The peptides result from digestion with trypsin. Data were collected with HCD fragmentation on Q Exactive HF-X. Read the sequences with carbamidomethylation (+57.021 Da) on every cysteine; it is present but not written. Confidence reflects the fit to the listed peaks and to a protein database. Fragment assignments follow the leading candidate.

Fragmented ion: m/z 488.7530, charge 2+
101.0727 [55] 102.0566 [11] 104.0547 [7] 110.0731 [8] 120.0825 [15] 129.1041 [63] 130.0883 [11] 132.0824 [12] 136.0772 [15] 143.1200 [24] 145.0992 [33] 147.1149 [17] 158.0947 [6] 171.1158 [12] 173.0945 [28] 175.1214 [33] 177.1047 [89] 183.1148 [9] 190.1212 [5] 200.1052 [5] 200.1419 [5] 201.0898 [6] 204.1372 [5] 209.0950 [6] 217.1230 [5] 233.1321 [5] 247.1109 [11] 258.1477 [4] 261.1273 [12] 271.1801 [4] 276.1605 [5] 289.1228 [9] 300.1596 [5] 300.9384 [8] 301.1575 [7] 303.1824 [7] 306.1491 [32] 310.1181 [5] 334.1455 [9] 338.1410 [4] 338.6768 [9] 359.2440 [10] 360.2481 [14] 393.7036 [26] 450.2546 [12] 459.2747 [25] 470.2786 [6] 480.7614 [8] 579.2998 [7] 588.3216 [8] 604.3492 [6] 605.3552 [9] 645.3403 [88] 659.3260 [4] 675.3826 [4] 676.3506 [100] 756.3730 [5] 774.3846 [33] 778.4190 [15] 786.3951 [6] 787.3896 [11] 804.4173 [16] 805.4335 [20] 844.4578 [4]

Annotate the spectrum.
101.0727 → Imm-Q
102.0566 → Imm-E
120.0825 → Imm-F
145.0992 → a2
158.0947 → y1-NH3
173.0945 → b2
175.1214 → y1
301.1575 → b3
303.1824 → y2
338.6768 → y5++
393.7036 → y6-H2O++
450.2546 → y3
579.2998 → y4
659.3260 → y5-NH3
676.3506 → y5
786.3951 → y6-H2O
787.3896 → y6-NH3
804.4173 → y6

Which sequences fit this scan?
TAQPEFQR
Confidence: 99%
Not ruled out: none found